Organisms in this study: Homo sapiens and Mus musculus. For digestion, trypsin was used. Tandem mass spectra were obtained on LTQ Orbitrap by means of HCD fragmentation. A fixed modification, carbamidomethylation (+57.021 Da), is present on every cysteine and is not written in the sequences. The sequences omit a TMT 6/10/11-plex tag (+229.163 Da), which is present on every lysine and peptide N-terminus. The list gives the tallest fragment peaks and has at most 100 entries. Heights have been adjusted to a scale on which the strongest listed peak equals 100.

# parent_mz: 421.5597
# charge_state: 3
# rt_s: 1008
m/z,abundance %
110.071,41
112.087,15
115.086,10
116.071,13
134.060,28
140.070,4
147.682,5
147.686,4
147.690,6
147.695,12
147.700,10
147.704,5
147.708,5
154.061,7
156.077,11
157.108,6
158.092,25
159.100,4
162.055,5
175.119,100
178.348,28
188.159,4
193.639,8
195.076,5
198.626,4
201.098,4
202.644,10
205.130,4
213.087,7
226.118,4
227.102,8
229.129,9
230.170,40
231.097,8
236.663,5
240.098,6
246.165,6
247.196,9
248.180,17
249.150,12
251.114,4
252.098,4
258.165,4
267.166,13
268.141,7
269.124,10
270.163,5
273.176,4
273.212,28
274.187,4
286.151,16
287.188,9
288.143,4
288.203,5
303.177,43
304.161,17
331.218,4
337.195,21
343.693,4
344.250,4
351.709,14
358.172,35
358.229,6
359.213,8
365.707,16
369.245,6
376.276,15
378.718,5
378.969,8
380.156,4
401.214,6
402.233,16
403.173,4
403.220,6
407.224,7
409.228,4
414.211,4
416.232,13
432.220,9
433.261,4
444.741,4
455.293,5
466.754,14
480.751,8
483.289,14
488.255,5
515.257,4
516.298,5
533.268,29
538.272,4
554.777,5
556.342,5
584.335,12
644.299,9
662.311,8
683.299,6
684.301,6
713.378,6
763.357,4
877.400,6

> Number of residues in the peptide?
Length: 8 residues.

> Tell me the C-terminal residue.
Arginine (R)

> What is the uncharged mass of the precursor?
Using (m/z − 1.00728) × 3, the mass is 1261.657 Da.

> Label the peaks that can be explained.
y1 at 175.119, y2 at 303.177, y3 at 432.220, y4 at 533.268, y5 at 662.311, y6 at 763.357, y7 at 877.400, b1^2 at 193.639, b4^2 at 365.707, b5^2 at 416.232, b6^2 at 480.751, y1-H2O at 157.108, y1-NH3 at 158.092, y2-NH3 at 286.151, y3-H2O at 414.211, y4-H2O at 515.257, y5-H2O at 644.299, b2-NH3 at 483.289, b3-NH3 at 584.335, b4-NH3 at 713.378, b5-H2O^2 at 407.224, Imm-R-NH3 at 112.087, intact tag at 230.170

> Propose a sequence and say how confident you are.
RNTETEQR (confidence 0.99)

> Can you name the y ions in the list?
y1, y2, y3, y4, y5, y6 and y7.

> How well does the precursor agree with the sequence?
The computed m/z is 421.5599; the error is therefore -0.4 ppm.

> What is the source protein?
Unconventional myosin-VI (MYO6, Q9UM54, Homo sapiens), residues 1131 to 1138 (other genes whose proteins hold it: 1).

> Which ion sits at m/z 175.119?
The peak at m/z 175.119 comes from y1, that is, the last residue (R), charge 1+.